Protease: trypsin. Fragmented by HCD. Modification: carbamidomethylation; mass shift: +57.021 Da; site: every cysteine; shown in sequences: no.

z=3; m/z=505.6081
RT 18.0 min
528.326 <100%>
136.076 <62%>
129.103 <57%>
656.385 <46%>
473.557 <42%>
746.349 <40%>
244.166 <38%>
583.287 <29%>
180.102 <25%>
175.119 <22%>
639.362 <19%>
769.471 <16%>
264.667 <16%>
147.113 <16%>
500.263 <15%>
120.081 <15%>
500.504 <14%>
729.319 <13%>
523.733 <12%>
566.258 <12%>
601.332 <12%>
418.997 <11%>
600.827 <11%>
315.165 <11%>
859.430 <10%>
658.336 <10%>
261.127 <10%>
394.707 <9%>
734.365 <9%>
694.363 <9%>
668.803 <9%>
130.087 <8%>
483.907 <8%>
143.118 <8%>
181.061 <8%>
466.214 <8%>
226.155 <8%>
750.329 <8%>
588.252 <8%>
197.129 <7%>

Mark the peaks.
175.12 [y1 +R], 528.33 [y4 +PQK], 264.67 [y4 2+], 656.39 [y5 +Q], 769.47 [y6 +I], 600.83 [y10 2+], 658.34 [y11 2+ +N[Deamidated]], 315.17 [b3 +KAN[Deamidated]], 583.29 [b6 +GPN], 746.35 [b7 +Y], 859.43 [b8 +I], 639.36 [y5-NH3], 566.26 [b6-NH3], 729.32 [b7-NH3], 136.08 [immonium Y], 601.33 [y10 2+ M+1]

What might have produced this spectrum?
{"KAN[Deamidated]GPNYIQPQKR": "98%"}

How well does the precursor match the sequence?
Calculated m/z: 505.6073; error: +1.5 ppm.

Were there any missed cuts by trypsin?
Number missed: 2, directly after K1 and K12.